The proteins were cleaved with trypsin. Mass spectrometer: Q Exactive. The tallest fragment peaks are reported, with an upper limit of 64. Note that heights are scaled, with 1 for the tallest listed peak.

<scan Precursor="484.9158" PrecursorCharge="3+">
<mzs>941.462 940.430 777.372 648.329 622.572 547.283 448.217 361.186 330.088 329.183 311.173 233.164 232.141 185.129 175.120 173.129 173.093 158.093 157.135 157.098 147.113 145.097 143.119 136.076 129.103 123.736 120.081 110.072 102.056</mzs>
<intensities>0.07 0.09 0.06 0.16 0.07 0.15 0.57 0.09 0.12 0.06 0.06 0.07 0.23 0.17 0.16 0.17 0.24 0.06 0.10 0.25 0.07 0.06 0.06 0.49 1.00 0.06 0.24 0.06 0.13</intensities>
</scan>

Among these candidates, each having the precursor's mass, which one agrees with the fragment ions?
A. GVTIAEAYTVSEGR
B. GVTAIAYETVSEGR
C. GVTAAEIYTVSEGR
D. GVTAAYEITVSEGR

Final answer: B, GVTAIAYETVSEGR. Matched ions (b and y): 7 for A, 10 for B, 8 for C and 8 for D.

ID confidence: confident
Fragment annotation:
m/z 129.103: a2
m/z 448.217: y4
m/z 136.076: imm(Y)
m/z 157.098: b2
m/z 173.093: TA internal
m/z 232.141: y2
m/z 185.129: AI internal
m/z 648.329: y6
m/z 175.120: y1
m/z 547.283: y5
m/z 102.056: imm(E)
m/z 157.135: AI-CO internal
m/z 361.186: y3
m/z 940.430: y8
m/z 145.097: TA-CO internal
m/z 158.093: y1-NH3
m/z 311.173: b4-H2O
m/z 329.183: b4
m/z 777.372: y7